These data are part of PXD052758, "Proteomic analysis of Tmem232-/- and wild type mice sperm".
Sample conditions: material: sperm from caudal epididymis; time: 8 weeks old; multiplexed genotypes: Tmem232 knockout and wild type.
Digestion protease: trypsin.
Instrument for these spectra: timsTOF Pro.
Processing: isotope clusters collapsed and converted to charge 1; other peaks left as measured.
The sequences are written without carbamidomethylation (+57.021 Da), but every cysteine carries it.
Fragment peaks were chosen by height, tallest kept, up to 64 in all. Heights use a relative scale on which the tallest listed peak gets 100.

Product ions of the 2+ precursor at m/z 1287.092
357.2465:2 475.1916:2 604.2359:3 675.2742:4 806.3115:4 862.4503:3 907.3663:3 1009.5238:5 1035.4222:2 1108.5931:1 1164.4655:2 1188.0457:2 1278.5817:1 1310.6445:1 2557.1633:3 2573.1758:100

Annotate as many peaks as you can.
y3: 357.2465
y8: 862.4503
y9: 1009.5238
y10: 1108.5931
y12: 1310.6445
b4: 475.1916
b5: 604.2359
b6: 675.2742
b7: 806.3115
b8: 907.3663
b9: 1035.4222
b10: 1164.4655
parent-NH3^2: 1278.5817
parent: 2573.1758

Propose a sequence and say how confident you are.
AQM[+15.9949]QEAMTQEVSDVFSDTTTPIK
Confidence: secure

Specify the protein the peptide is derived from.
Vinculin (Vcl, Q64727), residues 585 to 607.

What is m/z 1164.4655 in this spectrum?
The peak at m/z 1164.4655 is assigned to b10, which represents the first 10 residues (AQMQEAMTQE), charge 1+.

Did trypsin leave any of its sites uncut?
It has none.